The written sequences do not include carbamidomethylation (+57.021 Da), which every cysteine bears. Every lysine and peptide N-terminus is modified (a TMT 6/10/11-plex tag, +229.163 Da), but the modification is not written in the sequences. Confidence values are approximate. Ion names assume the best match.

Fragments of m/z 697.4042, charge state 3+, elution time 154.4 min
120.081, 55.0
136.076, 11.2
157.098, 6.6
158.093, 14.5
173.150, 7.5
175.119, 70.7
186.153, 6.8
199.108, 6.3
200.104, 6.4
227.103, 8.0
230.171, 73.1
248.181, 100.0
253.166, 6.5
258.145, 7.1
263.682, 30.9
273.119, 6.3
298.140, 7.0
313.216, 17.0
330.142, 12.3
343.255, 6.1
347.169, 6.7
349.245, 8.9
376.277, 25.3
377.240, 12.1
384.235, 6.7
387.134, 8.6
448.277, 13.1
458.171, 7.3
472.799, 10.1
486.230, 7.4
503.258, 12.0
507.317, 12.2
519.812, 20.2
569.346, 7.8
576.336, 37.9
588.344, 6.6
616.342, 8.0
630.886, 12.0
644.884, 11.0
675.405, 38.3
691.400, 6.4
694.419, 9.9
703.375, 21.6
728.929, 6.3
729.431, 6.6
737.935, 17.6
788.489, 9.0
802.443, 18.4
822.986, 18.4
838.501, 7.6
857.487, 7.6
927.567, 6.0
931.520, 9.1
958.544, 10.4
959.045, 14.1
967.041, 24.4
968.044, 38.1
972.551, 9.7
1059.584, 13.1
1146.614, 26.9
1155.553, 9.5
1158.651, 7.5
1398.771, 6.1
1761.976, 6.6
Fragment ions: 175.119 is y1 +R, 347.169 is y3 +GD, 503.258 is y5 +GV, 616.342 is y6 +L, 703.375 is y7 +S, 802.443 is y8 +V, 972.551 is y10 +GI, 1059.584 is y11 +S, 1146.614 is y12 +S, 857.487 is y17 2+, 377.240 is b1 +F, 448.277 is b2 +A, 576.336 is b3 +Q, 675.405 is b4 +V, 788.489 is b5 +I, 472.799 is b6 2+ +R, 588.344 is b9 2+ +SSG, 644.884 is b10 2+ +I, 694.419 is b11 2+ +V, 737.935 is b12 2+ +S, 822.986 is b14 2+ +LG, 958.544 is b17 2+ +VGD, 158.093 is y1-NH3, 273.119 is y2-NH3, 330.142 is y3-NH3, 486.230 is y5-NH3, 1398.771 is y14-NH3, 927.567 is b6-NH3, 1158.651 is b9-NH3, 728.929 is b12-H2O 2+, 349.245 is a1, 691.400 is p-H2O 3+, 157.098 is int(GV), 200.104 is int(AQ), 258.145 is int(SGI), 120.081 is immonium F, 230.171 is cleaved tag, 729.431 is b12-H2O 2+ isotope, 959.045 is b17 2+ isotope
Assignment: FAQVIRSSGIVSLGVGDR (prob. 0.99)
Chemical formula: C89[13C]4H157N26[15N]O27 | Precursor error: +2.9 ppm | Intensity explained: 61% | Bonds covered: 16 of 17 | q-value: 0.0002 | Taxon: Homo sapiens | Neutral mass: 2089.191 Da | Stretches of unproven order: G16-D17

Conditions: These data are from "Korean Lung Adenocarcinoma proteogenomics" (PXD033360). The analysed material came from Homo sapiens. Recorded for this sample: material: lung tissue; clinical group: never-smoker lung adenocarcinoma without EGFR or ALK alteration; extract: tryptic peptides, high-pH reversed-phase fraction, global proteome; fraction: 24. Digestion of the proteins employed trypsin. Data were collected with HCD fragmentation on Q Exactive.